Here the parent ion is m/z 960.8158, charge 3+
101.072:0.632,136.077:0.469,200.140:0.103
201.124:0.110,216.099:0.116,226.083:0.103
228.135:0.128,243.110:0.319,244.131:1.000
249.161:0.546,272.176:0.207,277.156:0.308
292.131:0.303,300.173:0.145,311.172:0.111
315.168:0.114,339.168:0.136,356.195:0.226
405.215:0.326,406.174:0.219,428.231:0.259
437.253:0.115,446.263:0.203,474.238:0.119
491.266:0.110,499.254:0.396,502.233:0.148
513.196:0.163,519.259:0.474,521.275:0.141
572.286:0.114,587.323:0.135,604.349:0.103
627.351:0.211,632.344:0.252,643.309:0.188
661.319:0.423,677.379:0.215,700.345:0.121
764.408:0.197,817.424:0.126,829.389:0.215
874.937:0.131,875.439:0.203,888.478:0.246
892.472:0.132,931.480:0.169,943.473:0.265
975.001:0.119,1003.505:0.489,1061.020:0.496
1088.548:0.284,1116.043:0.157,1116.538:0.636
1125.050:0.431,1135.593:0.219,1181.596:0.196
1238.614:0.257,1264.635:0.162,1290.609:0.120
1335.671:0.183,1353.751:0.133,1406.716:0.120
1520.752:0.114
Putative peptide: IYQNIQDGSLDLNAAESGVQHKPSAPQ (confidence 99%)
Modified residues: none | Calculated monoisotopic mass: 2879.4050 Da | Precursor error: +7.1 ppm | Explained intensity: 72% | Bonds covered: 21 of 26 | Measured neutral mass: 2879.426 Da | Residues whose order the peaks leave open: I1-Y2, S17-V19, P23-S24, P26-Q27
Ion assignments: {"101.072": "Q immonium", "136.077": "Y immonium", "200.140": "internal NI-CO", "201.124": "internal SL", "228.135": "internal NI", "243.110": "internal QN", "244.131": "y2", "249.161": "a2", "277.156": "b2", "292.131": "internal YQ", "315.168": "y3", "356.195": "internal QNI", "405.215": "b3", "406.174": "internal YQN", "491.266": "a4", "499.254": "y5", "502.233": "b4-NH3", "519.259": "b4", "604.349": "a5", "627.351": "y6", "632.344": "b5", "764.408": "y7", "817.424": "y16++", "874.937": "y17++", "875.439": "b7", "892.472": "y8", "931.480": "y18++", "975.001": "y19++", "1003.505": "y20++", "1061.020": "y21++", "1116.043": "y22-H2O++", "1116.538": "y22-NH3++", "1125.050": "y22++", "1135.593": "y11", "1181.596": "y23++", "1238.614": "y24++", "1264.635": "y12", "1335.671": "y13", "1406.716": "y14", "1520.752": "y15"}

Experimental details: Sample: Homo sapiens. Sample details: material: saliva; clinical group: healthy; fraction: 3. For these spectra the fragmentation method was HCD.